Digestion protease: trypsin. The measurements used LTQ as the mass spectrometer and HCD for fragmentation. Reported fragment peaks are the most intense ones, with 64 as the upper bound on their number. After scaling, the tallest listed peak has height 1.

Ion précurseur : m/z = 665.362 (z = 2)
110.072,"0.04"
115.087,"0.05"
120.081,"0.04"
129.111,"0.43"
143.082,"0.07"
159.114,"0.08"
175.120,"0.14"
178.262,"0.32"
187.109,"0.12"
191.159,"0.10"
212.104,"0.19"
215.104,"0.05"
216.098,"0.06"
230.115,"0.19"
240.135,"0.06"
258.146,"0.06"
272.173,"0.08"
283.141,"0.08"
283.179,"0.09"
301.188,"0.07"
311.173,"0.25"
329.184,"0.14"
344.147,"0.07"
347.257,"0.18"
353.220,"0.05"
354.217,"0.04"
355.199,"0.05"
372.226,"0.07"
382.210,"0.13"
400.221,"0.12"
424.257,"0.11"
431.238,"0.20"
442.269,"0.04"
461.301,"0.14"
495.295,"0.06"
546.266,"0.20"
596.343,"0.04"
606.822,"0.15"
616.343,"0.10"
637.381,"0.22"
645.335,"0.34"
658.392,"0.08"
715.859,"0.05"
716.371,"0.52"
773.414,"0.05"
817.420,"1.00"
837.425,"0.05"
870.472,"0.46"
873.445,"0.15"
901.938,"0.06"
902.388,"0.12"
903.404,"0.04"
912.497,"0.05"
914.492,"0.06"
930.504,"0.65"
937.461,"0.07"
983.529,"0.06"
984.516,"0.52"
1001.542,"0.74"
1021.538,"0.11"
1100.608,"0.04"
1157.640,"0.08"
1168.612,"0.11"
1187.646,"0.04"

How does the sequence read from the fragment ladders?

Since the precursor at m/z 665.362 has charge 2+, its neutral mass is 1328.709 Da.

The y ions, taken from the C-terminus, build up from water plus a proton (19.018):
y1 175.120: +156.102 = R
y 431.238: +256.118 = tentatively Q + Q
y 546.266: +115.028 = D
y 645.335: +99.069 = V
y 716.371: +71.036 = A
y 817.420: +101.049 = T
y 930.504: +113.084 = L/I
y 1001.542: +71.038 = A
y 1100.608: +99.066 = V
y 1187.646: +87.038 = S
What remains between the final y ion and the whole peptide (MH+)? 142.07 = tentatively A + A

The b-ion series, read from the N-terminus, with a start of 1.007 (one proton):
b2 143.082: +142.075 = tentatively A + A
b3 230.115: +87.033 = S
b4 329.184: +99.069 = V
b5 400.221: +71.037 = A

Result: [142.075 Da]SVALTAVD[256.118 Da]R, incomplete where a mass is shown. Leu and Ile weigh the same, so both are written L.

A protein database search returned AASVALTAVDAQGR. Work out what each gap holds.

AA weighs 142.074, for the gap of 142.075.
AQG weighs 256.117, for the gap of 256.118.
The peptide's calculated mass is 1328.705 Da.

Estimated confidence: 0.99
Ion assignments:
a_2 115.087
b_2 143.082
internal SV-CO 159.114
y_1 175.120
internal SV 187.109
b_3-H2O 212.104
internal VD 215.104
b_3 230.115
internal ASV-H2O 240.135
internal ASV 258.146
a_4 301.188
b_4-H2O 311.173
b_4 329.184
a_5 372.226
b_5-H2O 382.210
b_5 400.221
y_4 431.238
b_6-H2O 495.295
y_5 546.266
b_7-H2O 596.343
y_6 645.335
y_7 716.371
y_8 817.420
y_9-H2O 912.497
y_9 930.504
y_10-H2O 983.529
y_10-NH3 984.516
y_10 1001.542
y_11 1100.608
y_12 1187.646